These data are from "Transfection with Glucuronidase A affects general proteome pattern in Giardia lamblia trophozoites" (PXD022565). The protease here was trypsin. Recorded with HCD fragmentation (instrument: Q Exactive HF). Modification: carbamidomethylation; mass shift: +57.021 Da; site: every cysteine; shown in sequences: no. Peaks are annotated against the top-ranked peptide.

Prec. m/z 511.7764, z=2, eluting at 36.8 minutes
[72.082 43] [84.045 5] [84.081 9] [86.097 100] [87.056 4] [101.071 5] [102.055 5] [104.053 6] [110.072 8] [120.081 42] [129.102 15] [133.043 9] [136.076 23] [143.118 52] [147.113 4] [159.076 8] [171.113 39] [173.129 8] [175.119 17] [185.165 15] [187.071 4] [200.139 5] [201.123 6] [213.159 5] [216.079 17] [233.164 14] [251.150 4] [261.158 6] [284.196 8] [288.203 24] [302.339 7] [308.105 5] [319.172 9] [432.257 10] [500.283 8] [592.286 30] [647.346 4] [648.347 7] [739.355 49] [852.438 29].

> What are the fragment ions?
175.119	y1 +R
319.172	y3 +GS
432.257	y4 +L
592.286	y5 +C
739.355	y6 +F
852.438	y7 +I
171.113	b2 +AV
284.196	b3 +I
143.118	a2
185.165	internal-VI-CO
213.159	internal-VI
233.164	internal-IF-CO
261.158	internal-IF
308.105	internal-FC
72.082	imm. V
86.097	imm. L/I
120.081	imm. F
133.043	imm. C(cam)

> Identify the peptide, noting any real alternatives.
1) AVIFCLGSR | very high

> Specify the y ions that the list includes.
y1, y3, y4, y5, y6 and y7.

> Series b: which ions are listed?
b2 and b3.

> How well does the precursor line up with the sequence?
m/z calculated: 511.7762. Resulting error: +0.4 ppm.

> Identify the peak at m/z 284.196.
The peak at m/z 284.196 belongs to b3, i.e. the first 3 residues (AVI), charge 1+.